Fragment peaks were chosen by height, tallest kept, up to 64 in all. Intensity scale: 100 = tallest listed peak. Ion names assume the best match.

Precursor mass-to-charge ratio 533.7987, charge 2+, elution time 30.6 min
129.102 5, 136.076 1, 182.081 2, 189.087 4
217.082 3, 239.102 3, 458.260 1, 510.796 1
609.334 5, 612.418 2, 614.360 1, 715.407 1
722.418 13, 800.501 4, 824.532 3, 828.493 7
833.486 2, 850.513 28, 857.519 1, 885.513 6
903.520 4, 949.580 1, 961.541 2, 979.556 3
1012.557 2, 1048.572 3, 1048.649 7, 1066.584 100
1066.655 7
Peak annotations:
136.08  imm(Y)
182.08  y1
189.09  a2
217.08  b2
239.10  y2
458.26  b4
609.33  y5
614.36  b5
715.41  b6
722.42  y6
800.50  a7
828.49  b7
833.49  y7-NH3
850.51  y7
857.52  a8
885.51  b8
961.54  y8-H2O
979.56  y8
1066.58  precursor
Top hit: SEKLRTLGY [secure]
Elemental formula: C47H79N13O15 | Precursor mass error: +0.9 ppm | Share of listed intensity explained: 85% | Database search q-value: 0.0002 | Organism: Homo sapiens

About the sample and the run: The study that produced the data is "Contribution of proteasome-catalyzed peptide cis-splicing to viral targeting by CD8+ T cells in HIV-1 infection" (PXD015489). Sample from Homo sapiens. The analysis was done without digesting the sample with a protease. Measurements were performed with Orbitrap Fusion Lumos as the instrument.